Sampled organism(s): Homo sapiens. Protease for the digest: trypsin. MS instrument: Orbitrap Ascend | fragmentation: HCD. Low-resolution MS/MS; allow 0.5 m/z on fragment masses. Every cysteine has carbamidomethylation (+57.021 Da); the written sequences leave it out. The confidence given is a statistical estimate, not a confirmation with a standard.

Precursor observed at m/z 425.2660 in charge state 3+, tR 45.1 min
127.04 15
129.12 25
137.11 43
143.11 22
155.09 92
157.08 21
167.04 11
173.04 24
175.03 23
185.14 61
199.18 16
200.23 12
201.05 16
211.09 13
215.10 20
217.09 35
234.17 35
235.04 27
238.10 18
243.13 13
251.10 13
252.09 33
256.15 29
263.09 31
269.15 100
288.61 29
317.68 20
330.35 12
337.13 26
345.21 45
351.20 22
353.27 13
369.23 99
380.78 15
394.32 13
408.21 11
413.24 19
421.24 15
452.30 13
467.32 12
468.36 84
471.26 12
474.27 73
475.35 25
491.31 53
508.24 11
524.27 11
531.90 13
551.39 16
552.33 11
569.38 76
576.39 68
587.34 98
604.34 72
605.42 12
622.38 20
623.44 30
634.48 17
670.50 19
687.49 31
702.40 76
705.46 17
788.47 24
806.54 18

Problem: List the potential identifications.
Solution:
  GIR[Label:13C(6)15N(4)]PGLTTVLAR[Label:13C(6)15N(4)]	0.99

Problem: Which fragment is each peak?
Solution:
143.11: a(2)
185.14: y(1)
256.15: y(2)
337.13: b(3)
351.20: y(3)-H2O
353.27: b(7)^2+
369.23: y(3)
421.24: y(8)^2+
468.36: y(4)
474.27: b(5)-NH3
475.35: b(5)-NH3 iso1
491.31: b(5)
551.39: y(5)-H2O
569.38: y(5)
604.34: b(6)
605.42: b(6) iso1
670.50: y(6)
705.46: b(7)
788.47: b(8)-H2O
806.54: b(8)